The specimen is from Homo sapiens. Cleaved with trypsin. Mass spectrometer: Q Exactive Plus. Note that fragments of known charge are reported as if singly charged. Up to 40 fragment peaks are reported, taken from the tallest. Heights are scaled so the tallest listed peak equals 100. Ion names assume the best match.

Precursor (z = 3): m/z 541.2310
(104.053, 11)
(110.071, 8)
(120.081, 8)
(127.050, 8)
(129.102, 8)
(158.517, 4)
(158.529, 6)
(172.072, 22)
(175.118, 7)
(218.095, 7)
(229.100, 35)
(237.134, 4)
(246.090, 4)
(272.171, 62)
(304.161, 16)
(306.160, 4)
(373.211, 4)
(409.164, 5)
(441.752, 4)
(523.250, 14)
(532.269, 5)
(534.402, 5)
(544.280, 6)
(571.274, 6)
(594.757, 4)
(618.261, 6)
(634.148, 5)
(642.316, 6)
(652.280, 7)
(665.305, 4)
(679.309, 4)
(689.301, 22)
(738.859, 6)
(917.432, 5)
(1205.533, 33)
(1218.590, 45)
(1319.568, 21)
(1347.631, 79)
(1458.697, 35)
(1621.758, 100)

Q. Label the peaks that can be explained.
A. 175.118: y1 +R, 306.160: y2 +M, 571.274: y4 +HQ, 642.316: y5 +A, 917.432: y7 +FQ, 523.250: y9++ +GA, 1205.533: y10 +C(+57.02), 1319.568: y11 +N, 172.072: b2 +GN, 594.757: y10-NH3++, 104.053: imm(M), 110.071: imm(H), 120.081: imm(F)

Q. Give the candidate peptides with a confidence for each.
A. GNMNC(+57.02)GAFQAHQMR (confidence 99%)

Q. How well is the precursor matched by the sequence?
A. +0.2 ppm, based on a calculated m/z of 541.2309.

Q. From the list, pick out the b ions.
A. b2.

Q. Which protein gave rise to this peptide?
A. E3 ubiquitin-protein ligase TRIM33 (TRIM33, Q9UPN9), residues 578 to 591.

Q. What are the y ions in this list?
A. y1, y2, y4, y5, y7, y9, y10 and y11.